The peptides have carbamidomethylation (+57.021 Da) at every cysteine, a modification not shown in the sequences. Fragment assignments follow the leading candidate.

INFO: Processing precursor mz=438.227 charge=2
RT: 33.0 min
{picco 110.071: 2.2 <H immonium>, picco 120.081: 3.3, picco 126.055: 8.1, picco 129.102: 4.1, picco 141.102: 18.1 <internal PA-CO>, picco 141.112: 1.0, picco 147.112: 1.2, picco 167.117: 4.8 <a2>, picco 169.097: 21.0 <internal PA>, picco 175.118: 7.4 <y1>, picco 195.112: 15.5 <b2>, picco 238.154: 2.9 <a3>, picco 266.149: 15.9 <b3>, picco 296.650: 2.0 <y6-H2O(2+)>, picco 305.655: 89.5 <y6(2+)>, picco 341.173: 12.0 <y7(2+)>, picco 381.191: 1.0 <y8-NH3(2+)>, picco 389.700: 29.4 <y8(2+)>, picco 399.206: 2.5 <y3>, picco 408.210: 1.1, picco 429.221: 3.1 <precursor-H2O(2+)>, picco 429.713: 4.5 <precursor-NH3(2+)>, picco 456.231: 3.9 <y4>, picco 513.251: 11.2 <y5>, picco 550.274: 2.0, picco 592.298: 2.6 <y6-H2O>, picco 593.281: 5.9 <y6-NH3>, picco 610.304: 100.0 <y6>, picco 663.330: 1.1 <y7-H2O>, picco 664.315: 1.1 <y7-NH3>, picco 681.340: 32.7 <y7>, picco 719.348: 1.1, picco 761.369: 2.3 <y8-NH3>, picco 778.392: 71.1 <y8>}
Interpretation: PPAPGGHSR
Confidence: confident, 99%
Formula: C37H58N14O11 | From protein: Transmembrane protein 108 (TMEM108, Q6UXF1) | Measured neutral mass: 874.439 Da

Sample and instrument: This one is from Homo sapiens. The experiment used HCD for fragmentation.